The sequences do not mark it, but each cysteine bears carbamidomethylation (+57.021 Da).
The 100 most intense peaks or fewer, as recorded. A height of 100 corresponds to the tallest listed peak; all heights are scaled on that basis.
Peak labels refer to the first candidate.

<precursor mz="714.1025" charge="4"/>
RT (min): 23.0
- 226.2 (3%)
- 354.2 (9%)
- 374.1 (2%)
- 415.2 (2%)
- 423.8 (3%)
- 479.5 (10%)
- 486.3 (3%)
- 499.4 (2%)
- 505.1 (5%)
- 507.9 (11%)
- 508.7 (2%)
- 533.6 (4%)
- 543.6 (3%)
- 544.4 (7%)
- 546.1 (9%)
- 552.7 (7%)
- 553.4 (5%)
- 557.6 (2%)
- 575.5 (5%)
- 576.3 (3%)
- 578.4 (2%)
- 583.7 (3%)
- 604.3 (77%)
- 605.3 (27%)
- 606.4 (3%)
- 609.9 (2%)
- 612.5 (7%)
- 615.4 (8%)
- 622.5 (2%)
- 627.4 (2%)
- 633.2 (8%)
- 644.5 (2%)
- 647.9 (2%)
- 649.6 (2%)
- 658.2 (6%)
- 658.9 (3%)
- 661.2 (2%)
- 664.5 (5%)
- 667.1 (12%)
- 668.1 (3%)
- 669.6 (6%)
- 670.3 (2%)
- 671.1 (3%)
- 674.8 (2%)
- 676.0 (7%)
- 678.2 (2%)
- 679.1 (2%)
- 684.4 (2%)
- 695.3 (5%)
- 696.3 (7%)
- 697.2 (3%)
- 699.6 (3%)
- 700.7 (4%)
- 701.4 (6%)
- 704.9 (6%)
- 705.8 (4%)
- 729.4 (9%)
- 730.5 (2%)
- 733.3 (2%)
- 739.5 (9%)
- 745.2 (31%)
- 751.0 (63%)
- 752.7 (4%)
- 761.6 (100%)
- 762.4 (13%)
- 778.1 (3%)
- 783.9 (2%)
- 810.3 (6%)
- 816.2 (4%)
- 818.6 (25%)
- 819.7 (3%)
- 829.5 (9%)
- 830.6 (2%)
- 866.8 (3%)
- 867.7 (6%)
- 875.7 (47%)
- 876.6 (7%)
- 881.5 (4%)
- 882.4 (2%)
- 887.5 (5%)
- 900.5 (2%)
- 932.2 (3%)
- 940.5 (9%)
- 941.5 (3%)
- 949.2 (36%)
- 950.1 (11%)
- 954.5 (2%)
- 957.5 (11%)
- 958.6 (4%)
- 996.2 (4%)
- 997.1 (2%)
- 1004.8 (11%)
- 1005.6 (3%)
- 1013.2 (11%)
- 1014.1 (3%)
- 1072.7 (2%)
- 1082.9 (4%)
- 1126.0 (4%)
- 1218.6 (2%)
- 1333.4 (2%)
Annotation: none made
Top hit: unidentified
Observed mass: 2852.381 Da

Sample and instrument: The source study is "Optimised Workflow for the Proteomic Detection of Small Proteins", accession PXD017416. The specimen is from Bacillus subtilis subsp. subtilis str. 168. Conditions of this sample: strain: 168 trp+; material: cells (intracellular proteins); extract: Lys-C digest; method: LTQ Orbitrap Elite, CID. Peptide fragmentation: CID. Fragments were measured at unit resolution, so match them within 0.5 m/z.